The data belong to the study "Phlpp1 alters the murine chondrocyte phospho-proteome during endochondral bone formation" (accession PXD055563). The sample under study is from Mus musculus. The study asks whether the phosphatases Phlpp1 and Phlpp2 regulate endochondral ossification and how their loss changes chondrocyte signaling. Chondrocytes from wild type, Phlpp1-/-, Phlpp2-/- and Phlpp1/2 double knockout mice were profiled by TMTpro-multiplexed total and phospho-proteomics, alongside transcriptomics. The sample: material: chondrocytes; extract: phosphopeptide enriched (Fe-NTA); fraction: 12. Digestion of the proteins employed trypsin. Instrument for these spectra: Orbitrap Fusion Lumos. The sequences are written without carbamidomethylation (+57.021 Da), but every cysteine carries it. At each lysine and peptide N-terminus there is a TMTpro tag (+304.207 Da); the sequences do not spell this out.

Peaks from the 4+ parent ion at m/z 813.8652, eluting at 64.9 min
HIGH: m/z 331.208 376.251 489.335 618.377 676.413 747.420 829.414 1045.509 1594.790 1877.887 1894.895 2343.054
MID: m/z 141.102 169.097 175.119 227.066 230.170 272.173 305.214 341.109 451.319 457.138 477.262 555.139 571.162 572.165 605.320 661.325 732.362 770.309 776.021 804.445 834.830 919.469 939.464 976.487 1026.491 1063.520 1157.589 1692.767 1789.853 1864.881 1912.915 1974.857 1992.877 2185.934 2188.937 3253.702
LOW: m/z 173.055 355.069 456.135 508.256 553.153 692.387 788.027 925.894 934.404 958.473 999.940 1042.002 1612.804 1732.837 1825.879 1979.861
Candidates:
  ALEEGDGSVS(ph)GSS(ph)PRSDISQPASQDGVR [0.30]
  ALEEGDGSVSGSS(ph)PRS(ph)DISQPASQDGVR [0.25]
  ALEEGDGSVS(ph)GSSPRS(ph)DISQPASQDGVR [0.15]
  ALEEGDGSVS(ph)GS(ph)SPRSDISQPASQDGVR [0.05]
  anything else [0.25]
The site of the modification is ambiguous.
Annotated peaks (best match): [(141.102, "int PA-CO"), (169.097, "int PA"), (173.055, "int GD"), (175.119, "y1+"), (305.214, "whole tag"), (331.208, "y3+"), (376.251, "b1+"), (489.335, "b2+"), (618.377, "b3+"), (661.325, "y6+"), (732.362, "y7+"), (747.420, "b4+"), (804.445, "b5+"), (829.414, "y8+"), (919.469, "b6+"), (939.464, "y9-H2O+"), (958.473, "b7-H2O+"), (976.487, "b7+"), (1026.491, "y10-H2O+"), (1045.509, "b8-H2O+"), (1063.520, "b8+"), (1157.589, "y11+"), (1594.790, "y15-H2O+"), (1612.804, "y15+"), (1825.879, "y18-H3PO4+"), (1992.877, "y19-H3PO4+")]